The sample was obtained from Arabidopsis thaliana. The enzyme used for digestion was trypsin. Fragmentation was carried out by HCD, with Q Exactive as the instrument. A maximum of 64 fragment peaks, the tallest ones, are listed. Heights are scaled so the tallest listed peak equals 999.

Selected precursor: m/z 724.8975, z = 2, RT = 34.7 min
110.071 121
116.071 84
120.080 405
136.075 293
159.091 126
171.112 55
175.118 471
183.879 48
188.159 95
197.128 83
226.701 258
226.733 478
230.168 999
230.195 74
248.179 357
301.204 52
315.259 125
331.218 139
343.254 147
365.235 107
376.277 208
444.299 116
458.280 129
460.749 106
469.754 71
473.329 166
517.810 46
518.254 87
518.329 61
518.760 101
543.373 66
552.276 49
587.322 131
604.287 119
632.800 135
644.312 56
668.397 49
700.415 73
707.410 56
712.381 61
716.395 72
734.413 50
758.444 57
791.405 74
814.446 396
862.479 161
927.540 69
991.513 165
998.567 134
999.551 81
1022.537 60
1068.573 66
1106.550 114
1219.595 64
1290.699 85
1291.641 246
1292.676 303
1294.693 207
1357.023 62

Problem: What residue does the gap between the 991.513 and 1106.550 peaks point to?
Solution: Here the gap is 115.037, a match for aspartate (D) with its residue mass of 115.027.

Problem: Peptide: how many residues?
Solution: The peptide is 10 residues long.

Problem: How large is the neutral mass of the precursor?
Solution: The value is 1447.780 Da, the product of (m/z − 1.00728) and 2.

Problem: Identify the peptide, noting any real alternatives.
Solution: [+229.1629]-IDELNIAFER - 0.99

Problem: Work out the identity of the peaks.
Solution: cleaved tag = 230.168, y1 = 175.118, imm(F) = 120.080, b5 = 814.446, y8 = 991.513, y7 = 862.479, b1 = 343.254, b7 = 998.567, b3 = 587.322, b2 = 458.280, a1 = 315.259, y9 = 1106.550, b4 = 700.415, p-NH3++ = 716.395, b6 = 927.540

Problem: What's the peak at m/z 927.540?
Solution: That peak, m/z 927.540, is b6: the first 6 residues (IDELNI), charge 1+.

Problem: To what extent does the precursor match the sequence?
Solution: Since the calculated m/z is 724.9010, the error works out to -4.8 ppm.

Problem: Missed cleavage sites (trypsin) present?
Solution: No missed sites.